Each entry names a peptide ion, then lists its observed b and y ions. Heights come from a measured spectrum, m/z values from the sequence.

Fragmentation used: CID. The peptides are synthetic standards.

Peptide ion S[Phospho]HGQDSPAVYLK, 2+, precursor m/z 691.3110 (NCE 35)
260.197 17 y_2+
305.065 32 b_2+
346.605 1 b_6++
362.086 7 b_3+
389.229 3 y_7++
423.260 66 y_3+
480.185 2 b_9++
490.145 21 b_4+
510.772 2 y_9++
522.329 13 y_4+
561.716 9 b_10++
593.366 6 y_5+
605.172 44 b_5+
607.812 17 y_11++
618.258 6 b_11++
777.451 85 y_7+
860.293 4 b_8+
892.477 36 y_8+
959.362 31 b_9+
1020.536 100 y_9+
1077.557 61 y_10+
1122.425 16 b_10+
1235.509 12 b_11+

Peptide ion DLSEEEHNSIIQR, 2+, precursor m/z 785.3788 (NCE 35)
303.178 12 y_2+
316.150 2 b_3+
416.262 32 y_3+
434.243 5 y_7++
445.193 1 b_4+
498.765 4 y_8++
529.346 14 y_4+
563.286 13 y_9++
574.235 5 b_5+
616.378 40 y_5+
627.807 17 y_10++
634.294 1 b_11++
671.323 100 y_11++
698.323 2 b_12++
703.278 9 b_6+
727.865 89 y_12++
730.421 66 y_6+
840.337 28 b_7+
867.480 71 y_7+
954.380 21 b_8+
996.522 47 y_8+
1041.412 12 b_9+
1125.565 24 y_9+
1154.496 18 b_10+
1254.607 6 y_10+
1267.580 16 b_11+
1341.639 6 y_11+
1395.639 13 b_12+

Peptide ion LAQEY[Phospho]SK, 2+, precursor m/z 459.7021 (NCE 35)
147.113 8 y_1+
185.128 19 b_2+
234.145 5 y_2+
303.612 6 y_4++
313.187 17 b_3+
367.641 56 y_5++
403.160 12 y_6++
442.230 100 b_4+
477.174 13 y_3+
606.217 34 y_4+
685.259 5 b_5+
734.276 18 y_5+
772.291 11 b_6+
805.313 19 y_6+

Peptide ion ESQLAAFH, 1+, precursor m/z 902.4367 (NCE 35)
303.145 23 y_2+
345.140 5 b_3+
374.182 26 y_3+
445.219 12 y_4+
458.225 2 b_4+
529.262 9 b_5+
558.303 19 y_5+
600.299 37 b_6+
686.362 6 y_6+
747.367 100 b_7+
773.394 10 y_7+

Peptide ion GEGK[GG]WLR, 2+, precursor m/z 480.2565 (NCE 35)
175.119 25 y_1+
187.071 15 b_2+
243.619 3 b_4++
244.093 2 b_3+
288.203 24 y_2+
358.714 11 y_4++
387.224 100 y_5++
393.201 1 b_6++
451.746 46 y_6++
474.282 45 y_3+
486.231 8 b_4+
672.310 13 b_5+
716.420 9 y_4+
773.442 78 y_5+
785.394 33 b_6+

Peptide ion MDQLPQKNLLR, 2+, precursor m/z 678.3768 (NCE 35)
247.075 2 b_2+
288.203 1 y_2+
375.133 22 b_3+
401.287 2 y_3+
434.772 7 y_7++
488.217 10 b_4+
491.314 4 y_8++
515.330 10 y_4+
555.343 35 y_9++
585.270 1 b_5+
612.857 11 y_10++
643.425 5 y_5+
713.329 1 b_6+
771.484 4 y_6+
868.536 100 y_7+
981.620 8 y_8+
1068.551 1 b_9+
1181.635 4 b_10+

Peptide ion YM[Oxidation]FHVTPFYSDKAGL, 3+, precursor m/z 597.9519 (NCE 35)
189.123 1 y_2+
295.661 2 y_6++
298.120 2 b_4++
311.106 3 b_2+
347.655 2 b_5++
377.193 22 y_7++
388.255 5 y_4+
398.178 13 b_6++
446.705 16 b_7++
450.727 3 y_8++
458.174 2 b_3+
499.253 100 y_9++
503.282 26 y_5+
520.239 39 b_8++
549.777 21 y_10++
590.314 62 y_6+
601.771 1 b_9++
645.287 9 b_10++
667.841 2 y_12++
694.302 8 b_5+
702.800 3 b_11++
741.375 12 y_13++
753.378 54 y_7+
766.848 4 b_12++
795.349 44 b_6+
802.366 8 b_13++
814.893 3 y_14++
830.877 14 b_14++
892.402 2 b_7+
900.446 7 y_8+
997.499 8 y_9+
1039.471 23 b_8+
1202.534 1 b_9+

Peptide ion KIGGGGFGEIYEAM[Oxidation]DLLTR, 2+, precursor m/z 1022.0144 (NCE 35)
502.335 86 y_4+
617.362 29 y_5+
771.351 43 b_15++
803.405 43 b_9+
835.434 57 y_7+
901.425 29 y_17++
916.489 57 b_10+
957.967 29 y_18++
964.477 43 y_8+
1079.552 14 b_11+
1127.540 100 y_9+
1208.595 29 b_12+
1240.624 57 y_10+
1426.688 43 y_12+
1541.694 57 b_15+
1801.843 14 y_17+

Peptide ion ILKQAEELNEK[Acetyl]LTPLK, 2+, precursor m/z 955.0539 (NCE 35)
355.270 2 b_3+
357.250 28 y_3+
458.297 20 y_4+
483.329 16 b_4+
554.366 7 b_5+
571.381 8 y_5+
683.409 15 b_6+
726.409 6 b_12++
741.487 16 y_6+
776.933 3 b_13++
777.922 3 y_13++
812.451 12 b_7+
825.459 3 b_14++
841.970 100 y_14++
870.529 18 y_7+
882.001 4 b_15++
898.512 12 y_15++
925.535 18 b_8+
984.572 40 y_8+
1039.578 7 b_9+
1097.656 37 y_9+
1168.621 11 b_10+
1226.699 43 y_10+
1338.726 13 b_11+
1355.742 39 y_11+
1426.779 55 y_12+
1451.810 31 b_12+
1552.858 50 b_13+
1554.837 36 y_13+
1682.932 3 y_14+
1762.995 4 b_15+

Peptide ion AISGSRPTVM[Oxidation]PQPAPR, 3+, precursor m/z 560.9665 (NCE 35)
185.128 4 b_2+
272.172 2 y_2+
333.190 6 y_6++
406.708 2 y_7++
435.246 2 b_9++
440.262 8 y_4+
506.766 2 y_9++
508.763 6 b_10++
555.292 9 y_10++
621.319 5 b_12++
633.343 4 y_11++
665.373 7 y_6+
676.859 3 y_12++
705.370 14 y_13++
748.886 100 y_14++
753.890 1 b_15++
1016.519 2 b_10+

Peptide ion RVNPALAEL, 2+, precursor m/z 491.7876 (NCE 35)
261.145 10 y_2+
326.200 5 b_6++
332.182 15 y_3+
361.719 29 b_7++
370.220 10 b_3+
426.240 100 b_8++
445.266 5 y_4+
538.310 10 b_5+
613.356 8 y_6+
651.394 39 b_6+
722.431 39 b_7+
851.473 25 b_8+

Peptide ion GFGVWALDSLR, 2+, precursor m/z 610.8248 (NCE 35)
205.097 5 b_2+
262.119 12 b_3+
288.203 2 y_2+
361.187 18 b_4+
375.235 8 y_3+
430.735 5 y_7++
480.269 4 y_8++
490.262 20 y_4+
508.780 3 y_9++
547.266 18 b_5+
582.314 9 y_10++
603.346 13 y_5+
618.303 5 b_6+
674.383 36 y_6+
731.388 12 b_7+
846.414 5 b_8+
860.462 100 y_7+
933.446 2 b_9+
959.531 3 y_8+
1016.552 10 y_9+
1046.531 3 b_10+

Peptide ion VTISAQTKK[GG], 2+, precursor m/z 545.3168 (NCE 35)
201.123 14 b_2+
261.156 22 y_1+
314.207 2 b_3+
345.201 2 y_5++
388.717 4 y_6++
389.251 15 y_2+
401.239 10 b_4+
445.259 88 y_7++
472.277 9 b_5+
490.298 34 y_3+
495.783 23 y_8++
600.335 13 b_6+
618.357 43 y_4+
689.394 48 y_5+
701.383 6 b_7+
776.426 100 y_6+
829.478 12 b_8+
889.510 41 y_7+
990.558 2 y_8+

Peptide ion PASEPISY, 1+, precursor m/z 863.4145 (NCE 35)
256.129 2 b_3+
269.113 5 y_2+
382.197 1 y_3+
385.172 29 b_4+
479.250 100 y_4+
482.225 7 b_5+
595.309 24 b_6+
608.293 4 y_5+
682.341 39 b_7+
695.325 4 y_6+
766.362 1 y_7+